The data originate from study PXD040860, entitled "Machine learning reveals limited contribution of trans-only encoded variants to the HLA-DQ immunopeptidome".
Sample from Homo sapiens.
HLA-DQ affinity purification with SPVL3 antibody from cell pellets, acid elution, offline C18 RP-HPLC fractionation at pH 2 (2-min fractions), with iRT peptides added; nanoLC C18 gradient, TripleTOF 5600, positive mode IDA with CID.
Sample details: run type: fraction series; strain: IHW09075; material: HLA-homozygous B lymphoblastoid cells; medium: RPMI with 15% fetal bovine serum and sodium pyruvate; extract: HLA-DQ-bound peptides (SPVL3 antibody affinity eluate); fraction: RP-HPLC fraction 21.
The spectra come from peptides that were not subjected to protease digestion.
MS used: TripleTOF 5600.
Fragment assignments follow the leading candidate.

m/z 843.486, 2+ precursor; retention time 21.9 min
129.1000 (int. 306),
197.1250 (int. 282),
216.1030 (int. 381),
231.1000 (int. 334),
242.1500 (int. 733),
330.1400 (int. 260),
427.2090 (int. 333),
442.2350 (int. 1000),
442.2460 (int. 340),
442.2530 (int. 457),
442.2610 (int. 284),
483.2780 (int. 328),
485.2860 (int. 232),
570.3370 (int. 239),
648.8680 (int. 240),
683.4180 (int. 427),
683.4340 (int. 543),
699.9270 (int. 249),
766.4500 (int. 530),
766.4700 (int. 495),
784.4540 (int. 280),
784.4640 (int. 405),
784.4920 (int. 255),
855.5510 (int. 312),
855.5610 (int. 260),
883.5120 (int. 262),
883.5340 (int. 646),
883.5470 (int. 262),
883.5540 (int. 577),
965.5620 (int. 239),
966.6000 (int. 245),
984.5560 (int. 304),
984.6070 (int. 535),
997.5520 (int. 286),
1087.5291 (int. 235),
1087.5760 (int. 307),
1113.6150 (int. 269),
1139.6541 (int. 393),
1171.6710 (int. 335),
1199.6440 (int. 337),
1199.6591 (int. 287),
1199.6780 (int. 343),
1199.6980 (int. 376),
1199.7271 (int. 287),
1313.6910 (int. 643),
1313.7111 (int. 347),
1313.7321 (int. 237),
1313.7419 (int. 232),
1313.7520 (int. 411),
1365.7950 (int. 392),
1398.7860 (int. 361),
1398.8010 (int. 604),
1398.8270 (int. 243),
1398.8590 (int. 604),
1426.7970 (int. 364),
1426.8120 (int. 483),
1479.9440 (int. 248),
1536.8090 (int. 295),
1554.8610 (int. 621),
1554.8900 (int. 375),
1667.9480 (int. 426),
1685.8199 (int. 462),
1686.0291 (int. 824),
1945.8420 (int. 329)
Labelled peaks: 242.15 is y2-H2O, 883.53 is b8, 1554.86 is b14, 1398.80 is a13, 766.45 is b7-H2O, 683.42 is b6, 784.46 is b7, 1426.80 is b13, 1313.71 is b12, 1199.68 is b11, 442.25 is b4, 1171.67 is a11, 855.55 is a8, 330.14 is internal SQN, 570.34 is b5
Sequences that fit:
1. GRLDKLTVTSQNLQL	0.99
Modifications: none | Explained intensity: 27% | Bond coverage: 9 of 14 | Residues the ladder does not order: G1-D4, T9-Q11